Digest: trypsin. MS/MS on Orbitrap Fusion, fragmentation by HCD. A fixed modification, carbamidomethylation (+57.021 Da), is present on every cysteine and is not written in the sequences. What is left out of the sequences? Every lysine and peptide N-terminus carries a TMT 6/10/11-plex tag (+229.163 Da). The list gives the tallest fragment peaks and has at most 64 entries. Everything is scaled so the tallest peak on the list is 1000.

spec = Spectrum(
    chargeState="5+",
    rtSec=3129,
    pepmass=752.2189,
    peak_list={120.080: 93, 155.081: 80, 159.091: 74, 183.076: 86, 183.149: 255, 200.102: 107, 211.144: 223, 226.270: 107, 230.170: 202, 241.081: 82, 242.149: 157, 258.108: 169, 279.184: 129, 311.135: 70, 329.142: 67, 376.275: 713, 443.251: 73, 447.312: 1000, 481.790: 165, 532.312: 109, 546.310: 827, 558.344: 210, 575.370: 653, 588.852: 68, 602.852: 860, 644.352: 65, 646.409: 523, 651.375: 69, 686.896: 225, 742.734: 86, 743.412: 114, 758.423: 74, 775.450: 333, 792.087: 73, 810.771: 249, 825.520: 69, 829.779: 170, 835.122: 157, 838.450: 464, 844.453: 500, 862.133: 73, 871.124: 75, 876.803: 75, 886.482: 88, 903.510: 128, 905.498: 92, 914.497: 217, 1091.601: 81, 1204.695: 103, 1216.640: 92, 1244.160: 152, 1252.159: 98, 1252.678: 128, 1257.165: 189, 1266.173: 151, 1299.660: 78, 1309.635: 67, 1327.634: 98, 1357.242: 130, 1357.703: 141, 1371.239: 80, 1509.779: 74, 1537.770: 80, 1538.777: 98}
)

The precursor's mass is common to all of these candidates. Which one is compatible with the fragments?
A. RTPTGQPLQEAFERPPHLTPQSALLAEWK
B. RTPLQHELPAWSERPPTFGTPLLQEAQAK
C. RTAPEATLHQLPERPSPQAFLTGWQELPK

(B)

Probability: 0.99
Ion assignments:
- 120.080: immonium F
- 159.091: immonium W
- 183.149: internal-PL-CO
- 200.102: internal-AQ
- 211.144: internal-PL
- 230.170: whole tag
- 242.149: internal-LQ
- 258.108: internal-QE
- 311.135: internal-QEA-H2O
- 329.142: internal-QEA
- 376.275: y1
- 443.251: y6-H2O++
- 447.312: y2
- 481.790: b6++
- 546.310: b7++
- 558.344: y3-NH3
- 575.370: y3
- 602.852: b8++
- 644.352: b14+++
- 646.409: y4
- 651.375: b9++
- 686.896: b10++
- 742.734: b17+++
- 758.423: y5-NH3
- 775.450: y5
- 810.771: b19+++
- 825.520: b5
- 844.453: b20+++
- 876.803: b21+++
- 886.482: y6-NH3
- 903.510: y6
- 905.498: y15-NH3++
- 914.497: b22+++
- 1091.601: b7
- 1204.695: b8
- 1257.165: b20-H2O++
- 1266.173: b20++
- 1371.239: b22++